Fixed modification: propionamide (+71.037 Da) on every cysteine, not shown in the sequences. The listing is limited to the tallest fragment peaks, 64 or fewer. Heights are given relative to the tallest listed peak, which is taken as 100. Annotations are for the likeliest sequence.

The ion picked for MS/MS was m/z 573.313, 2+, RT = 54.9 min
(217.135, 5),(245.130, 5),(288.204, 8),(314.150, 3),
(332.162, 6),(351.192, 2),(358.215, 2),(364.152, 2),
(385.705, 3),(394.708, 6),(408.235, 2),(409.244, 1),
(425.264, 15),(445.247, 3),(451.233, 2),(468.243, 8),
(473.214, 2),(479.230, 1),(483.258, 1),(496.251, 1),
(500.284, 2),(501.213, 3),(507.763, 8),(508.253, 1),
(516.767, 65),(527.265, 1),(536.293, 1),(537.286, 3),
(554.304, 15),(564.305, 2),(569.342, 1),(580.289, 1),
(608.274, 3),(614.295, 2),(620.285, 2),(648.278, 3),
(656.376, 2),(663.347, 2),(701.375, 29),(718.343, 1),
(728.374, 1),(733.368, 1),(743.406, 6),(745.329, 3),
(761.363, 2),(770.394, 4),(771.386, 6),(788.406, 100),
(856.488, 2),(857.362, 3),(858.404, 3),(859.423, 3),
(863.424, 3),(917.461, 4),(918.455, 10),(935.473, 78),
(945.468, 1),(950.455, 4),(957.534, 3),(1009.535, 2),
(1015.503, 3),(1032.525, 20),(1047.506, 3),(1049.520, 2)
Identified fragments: [(288.204, "y2 +IR"), (425.264, "y3 +H"), (554.304, "y4 +E"), (701.375, "y5 +F"), (351.192, "y5(2+)"), (788.406, "y6 +S"), (394.708, "y6(2+)"), (935.473, "y7 +F"), (468.243, "y7(2+)"), (1032.525, "y8 +P"), (516.767, "y8(2+)"), (358.215, "b3 +LPF"), (445.247, "b4 +S"), (408.235, "y3-NH3"), (536.293, "y4-H2O"), (537.286, "y4-NH3"), (770.394, "y6-H2O"), (771.386, "y6-NH3"), (385.705, "y6-H2O(2+)"), (917.461, "y7-H2O"), (918.455, "y7-NH3"), (1015.503, "y8-NH3"), (507.763, "y8-H2O(2+)"), (508.253, "y8-NH3(2+)"), (564.305, "parent-H2O(2+)"), (217.135, "int PF-CO"), (245.130, "int PF"), (314.150, "int PFS-H2O"), (332.162, "int PFS"), (364.152, "int SFE"), (479.230, "int PFSF"), (501.213, "int SFEH"), (527.265, "int FEHI"), (608.274, "int PFSFE"), (745.329, "int PFSFEH")]
Sequences that fit:
#1 LPFSFEHIR | 99%
PTMs: none
Chemical formula: C55H80N14O13
Matched intensity: 87%
Backbone bonds with an ion: 7 of 8
Source protein: V-type proton ATPase 116 kDa subunit a 1 (ATP6V0A1, Q93050)
Location: 823-831
Termini: one end was not made by the enzyme
Residues whose order the peaks leave open: I8-R9

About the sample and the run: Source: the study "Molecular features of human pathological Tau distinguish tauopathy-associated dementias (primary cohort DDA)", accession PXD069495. The sample originates from Homo sapiens. Cortex homogenised, sarkosyl-insoluble fraction isolated by ultracentrifugation, FASP trypsin digestion with acrylamide alkylation, C18 desalting; nanoElute C18 90 min gradient on timsTOF Pro in DDA-PASEF mode. Sample details: material: cerebral cortex; clinical group: chronic traumatic encephalopathy; extract: sarkosyl-insoluble fraction. The digest was prepared with trypsin. Run on timsTOF Pro.